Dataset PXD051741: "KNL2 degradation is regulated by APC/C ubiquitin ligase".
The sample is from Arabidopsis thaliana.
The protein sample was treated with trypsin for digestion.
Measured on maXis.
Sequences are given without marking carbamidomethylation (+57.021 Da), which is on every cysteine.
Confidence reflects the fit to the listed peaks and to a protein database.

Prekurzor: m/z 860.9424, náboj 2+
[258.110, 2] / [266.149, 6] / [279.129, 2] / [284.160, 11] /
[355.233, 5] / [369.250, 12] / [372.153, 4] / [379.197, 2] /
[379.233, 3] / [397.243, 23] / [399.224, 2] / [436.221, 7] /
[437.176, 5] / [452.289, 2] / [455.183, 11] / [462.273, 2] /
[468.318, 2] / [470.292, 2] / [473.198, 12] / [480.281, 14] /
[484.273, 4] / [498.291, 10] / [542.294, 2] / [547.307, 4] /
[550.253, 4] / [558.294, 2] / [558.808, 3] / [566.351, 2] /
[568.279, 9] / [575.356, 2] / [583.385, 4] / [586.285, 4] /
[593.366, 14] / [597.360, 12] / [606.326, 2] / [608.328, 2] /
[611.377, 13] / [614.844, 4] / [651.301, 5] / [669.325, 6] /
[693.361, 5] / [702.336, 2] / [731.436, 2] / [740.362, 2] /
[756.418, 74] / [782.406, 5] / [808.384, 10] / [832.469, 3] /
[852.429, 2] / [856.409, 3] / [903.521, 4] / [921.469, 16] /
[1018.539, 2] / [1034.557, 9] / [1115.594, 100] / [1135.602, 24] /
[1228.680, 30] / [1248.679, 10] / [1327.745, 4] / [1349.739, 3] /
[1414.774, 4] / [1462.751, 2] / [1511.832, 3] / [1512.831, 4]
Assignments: 379.197 is y3 +MTK | 436.221 is y4 +G | 606.326 is y6 +GI | 693.361 is y7 +S | 808.384 is y8 +D | 921.469 is y9 +I | 1034.557 is y10 +I | 1135.602 is y11 +T | 1248.679 is y12 +L | 1349.739 is y13 +T | 258.110 is b2 +[Acetyl]-TN | 372.153 is b3 +N | 473.198 is b4 +T | 586.285 is b5 +L | 455.183 is b4-H2O | 568.279 is b5-H2O | 669.325 is b6-H2O | 782.406 is b7-H2O | 852.429 is p-NH3++
Best candidate: [Acetyl]-TNNTLTIIDSGIGMTK, probability 85%; anything else, probability 15%
Elemental formula: C72H125N19O27S; Intensity explained: 25%; Backbone bonds with an ion: 11 of 15; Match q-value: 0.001; Order taken from the database: T1-N2, G11-I12, M14-K16